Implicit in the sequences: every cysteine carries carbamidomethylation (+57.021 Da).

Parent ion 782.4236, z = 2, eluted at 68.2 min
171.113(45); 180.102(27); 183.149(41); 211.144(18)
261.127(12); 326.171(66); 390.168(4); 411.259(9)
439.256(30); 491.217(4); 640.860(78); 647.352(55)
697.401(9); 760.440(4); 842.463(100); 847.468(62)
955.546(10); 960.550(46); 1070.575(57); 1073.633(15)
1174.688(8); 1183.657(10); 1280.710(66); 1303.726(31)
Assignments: 647.352 -> y5, 760.440 -> y6 +I, 847.468 -> y7 +S, 960.550 -> y8 +L, 1073.633 -> y9 +L, 1174.688 -> y10 +T, 1303.726 -> y11 +E, 261.127 -> b2 +IM[Oxidation], 390.168 -> b3 +E, 491.217 -> b4 +T, 326.171 -> b3-CH4SO, 411.259 -> int. LSIP
Top candidate: IM[Oxidation]ETLLSIPEFVR
Reliability: very strong
PTMs: oxidation on M2
Monoisotopic mass: 1562.8378 Da
Precursor mass error: -3.3 ppm
Share of listed intensity explained: 39%
Observed mass: 1562.833 Da
Order not fixed by the main ion series: I1-M2, P9-R13

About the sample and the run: Ancient dental calculus from individuals of the western Eurasian steppe, from the Eneolithic to the Late Bronze Age, was analysed by shotgun palaeoproteomics. The aim was to detect dietary milk proteins and their animal source, and to test whether dairying began at the start of the Early Bronze Age. Each run is one individual's calculus extract. Recorded for this sample: organism: Homo sapiens; material: dental calculus (ancient). Protease for the digest: trypsin. The mass spectrometer was Q Exactive HF.